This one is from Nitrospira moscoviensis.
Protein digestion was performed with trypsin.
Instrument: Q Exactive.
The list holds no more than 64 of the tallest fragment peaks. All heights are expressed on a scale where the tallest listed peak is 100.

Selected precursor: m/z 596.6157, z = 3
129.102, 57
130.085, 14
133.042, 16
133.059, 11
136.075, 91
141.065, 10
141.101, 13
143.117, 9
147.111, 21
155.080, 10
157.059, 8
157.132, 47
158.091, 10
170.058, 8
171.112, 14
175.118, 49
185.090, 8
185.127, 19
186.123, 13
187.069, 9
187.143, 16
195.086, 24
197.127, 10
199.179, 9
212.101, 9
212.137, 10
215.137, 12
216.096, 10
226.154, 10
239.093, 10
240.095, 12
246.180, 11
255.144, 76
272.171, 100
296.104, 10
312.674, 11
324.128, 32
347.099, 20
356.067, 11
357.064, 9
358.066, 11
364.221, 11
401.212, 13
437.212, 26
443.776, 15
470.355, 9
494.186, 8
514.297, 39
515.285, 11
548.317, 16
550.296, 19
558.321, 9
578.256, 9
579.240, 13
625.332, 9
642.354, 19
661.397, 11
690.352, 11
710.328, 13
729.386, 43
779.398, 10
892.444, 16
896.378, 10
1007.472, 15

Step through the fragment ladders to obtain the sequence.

With a charge of 3+, the precursor at m/z 596.6157 amounts to 1786.825 Da as a neutral molecule.

Reading from the C-terminal end, the y series starts at water plus a proton (19.018):
y1 175.118: +156.100 = R
y2 272.171: +97.053 = P
y3 401.212: +129.041 = E
y4 514.297: +113.085 = L/I
y5 642.354: +128.057 = Q
y6 729.386: +87.032 = S
y7 892.444: +163.058 = Y
y8 1007.472: +115.028 = D
What is left from the last y ion to MH+: 780.36 = a gap, left open

The b ladder begins at 1.007 (a proton) and is read from the N-terminus:
b2 195.086: +194.079 = perhaps G + H (order unknown)
b3 324.128: +129.042 = E
b4 437.212: +113.084 = L/I
b5 550.296: +113.084 = L/I
b6 710.328: +160.032 = C(+57.02)
b8 896.378: +186.050 = perhaps A + D, or E + G (order unknown)

The complement of y 1007.472 lies 71.04 from b 710.328: A

These steps get as far as [194.079]ELLC[+57.0215]ADYSQLEPR, leaving the gaps open. Leu and Ile weigh the same, so both are written L.

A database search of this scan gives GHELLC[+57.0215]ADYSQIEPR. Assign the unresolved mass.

194.079 Da is GH, whose residues add up to 194.080.
Calculated mass 1786.831 Da; observed 1786.825 Da.

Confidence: confident
Peak identities: 133.042 C(cam) immonium, 136.075 Y immonium, 158.091 y(1)-NH3, 175.118 y(1), 187.069 internal AD, 195.086 b(2), 216.096 internal SQ, 255.144 y(2)-NH3, 272.171 y(2), 312.674 y(5)-H2O++, 324.128 b(3), 347.099 internal C[+57.0215]AD, 401.212 y(3), 437.212 b(4), 494.186 internal DYSQ, 514.297 y(4), 550.296 b(5), 625.332 y(5)-NH3, 642.354 y(5), 710.328 b(6), 729.386 y(6), 892.444 y(7), 896.378 b(8), 1007.472 y(8)